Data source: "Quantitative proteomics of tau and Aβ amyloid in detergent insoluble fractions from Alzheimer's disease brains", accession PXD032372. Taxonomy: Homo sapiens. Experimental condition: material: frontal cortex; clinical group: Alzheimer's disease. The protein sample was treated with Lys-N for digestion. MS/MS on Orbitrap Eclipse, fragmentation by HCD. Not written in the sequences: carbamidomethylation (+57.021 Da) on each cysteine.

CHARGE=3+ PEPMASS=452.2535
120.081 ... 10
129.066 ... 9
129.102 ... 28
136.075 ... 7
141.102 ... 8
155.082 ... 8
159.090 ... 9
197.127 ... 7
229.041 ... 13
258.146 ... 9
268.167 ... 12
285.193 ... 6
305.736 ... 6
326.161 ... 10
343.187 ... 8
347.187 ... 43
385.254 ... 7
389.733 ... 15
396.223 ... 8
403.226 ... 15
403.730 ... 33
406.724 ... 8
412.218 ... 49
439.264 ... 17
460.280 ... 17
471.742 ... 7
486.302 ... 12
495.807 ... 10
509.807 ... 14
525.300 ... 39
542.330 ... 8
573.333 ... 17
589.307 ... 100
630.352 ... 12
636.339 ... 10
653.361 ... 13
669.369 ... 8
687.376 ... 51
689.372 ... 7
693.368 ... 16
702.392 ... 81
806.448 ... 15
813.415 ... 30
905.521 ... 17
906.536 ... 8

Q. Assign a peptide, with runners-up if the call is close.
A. KEPGLQIWRVE - high

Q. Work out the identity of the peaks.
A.
- y3, 403.226
- y4, 589.307
- y5, 702.392
- b2, 258.146
- b4, 412.218
- b5, 525.300
- b6, 653.361
- y5-17^2, 343.187
- y6-17, 813.415
- y6-18^2, 406.724
- b6-17, 636.339
- int PG, 155.082
- int PGL, 268.167
- int PGLQ, 396.223
- imm W, 159.090

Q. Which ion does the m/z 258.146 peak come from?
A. The peak at m/z 258.146 is the ion b2, which here means the first 2 residues (KE), charge 1+.